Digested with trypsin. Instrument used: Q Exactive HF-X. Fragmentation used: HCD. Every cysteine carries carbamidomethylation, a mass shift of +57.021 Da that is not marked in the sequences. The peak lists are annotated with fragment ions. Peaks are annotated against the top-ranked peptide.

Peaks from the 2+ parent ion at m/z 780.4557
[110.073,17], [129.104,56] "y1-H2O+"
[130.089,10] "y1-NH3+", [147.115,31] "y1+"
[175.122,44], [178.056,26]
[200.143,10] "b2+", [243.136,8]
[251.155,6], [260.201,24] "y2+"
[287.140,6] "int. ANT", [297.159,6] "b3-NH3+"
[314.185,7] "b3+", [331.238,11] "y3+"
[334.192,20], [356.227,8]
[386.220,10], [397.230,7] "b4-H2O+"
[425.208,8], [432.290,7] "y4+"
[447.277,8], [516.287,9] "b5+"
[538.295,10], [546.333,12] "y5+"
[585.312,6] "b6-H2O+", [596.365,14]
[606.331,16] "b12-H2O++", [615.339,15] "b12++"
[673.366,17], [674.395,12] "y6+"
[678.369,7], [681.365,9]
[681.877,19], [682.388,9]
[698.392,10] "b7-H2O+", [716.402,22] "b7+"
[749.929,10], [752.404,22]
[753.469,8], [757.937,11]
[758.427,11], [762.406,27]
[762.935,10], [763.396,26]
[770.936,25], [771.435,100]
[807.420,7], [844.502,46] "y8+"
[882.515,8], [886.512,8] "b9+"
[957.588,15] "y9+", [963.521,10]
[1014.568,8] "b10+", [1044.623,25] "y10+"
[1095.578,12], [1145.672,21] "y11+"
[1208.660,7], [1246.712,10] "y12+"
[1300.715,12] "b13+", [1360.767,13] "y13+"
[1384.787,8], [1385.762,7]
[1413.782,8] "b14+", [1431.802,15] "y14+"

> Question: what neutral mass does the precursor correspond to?
It comes to 1558.897 Da, via (m/z − 1.00728) × 2.

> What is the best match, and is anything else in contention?
KANTTSIGLQNTAIK, probability 0.99